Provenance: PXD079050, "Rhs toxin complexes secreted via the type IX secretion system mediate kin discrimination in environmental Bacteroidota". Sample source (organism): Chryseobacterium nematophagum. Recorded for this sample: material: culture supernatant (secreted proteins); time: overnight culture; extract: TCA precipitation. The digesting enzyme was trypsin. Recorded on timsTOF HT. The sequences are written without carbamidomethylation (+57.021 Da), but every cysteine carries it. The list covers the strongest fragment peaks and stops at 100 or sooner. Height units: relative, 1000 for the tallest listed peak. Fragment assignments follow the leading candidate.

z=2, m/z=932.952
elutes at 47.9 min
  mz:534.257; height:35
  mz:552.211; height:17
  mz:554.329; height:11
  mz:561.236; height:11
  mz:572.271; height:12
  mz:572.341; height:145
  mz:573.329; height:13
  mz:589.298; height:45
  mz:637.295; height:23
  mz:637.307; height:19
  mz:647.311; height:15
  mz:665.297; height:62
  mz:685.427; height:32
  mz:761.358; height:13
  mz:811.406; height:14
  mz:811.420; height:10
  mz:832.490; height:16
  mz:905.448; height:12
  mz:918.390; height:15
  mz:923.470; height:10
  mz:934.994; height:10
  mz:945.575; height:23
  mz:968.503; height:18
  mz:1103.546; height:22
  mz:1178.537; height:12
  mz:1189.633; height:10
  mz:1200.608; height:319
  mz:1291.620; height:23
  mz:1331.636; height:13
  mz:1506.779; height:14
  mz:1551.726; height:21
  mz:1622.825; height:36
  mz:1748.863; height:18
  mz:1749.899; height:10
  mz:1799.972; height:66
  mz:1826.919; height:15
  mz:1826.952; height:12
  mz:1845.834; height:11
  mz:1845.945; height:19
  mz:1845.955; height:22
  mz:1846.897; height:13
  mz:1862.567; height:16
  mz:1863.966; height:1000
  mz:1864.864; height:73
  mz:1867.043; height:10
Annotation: 1200.608 y12+, 665.297 b6+, 534.257 b5+, 1103.546 y11+, 1551.726 y15+, 1331.636 y13+, 905.448 y9+
Best candidate: ALEYGMPPTSGLGIGMDR
Estimated probability: 90%
PTMs: none
Matched intensity: 21%
Cleavages seen: 5 of 17
From protein: Lysine--tRNA ligase (lysS, A0A3M7L707)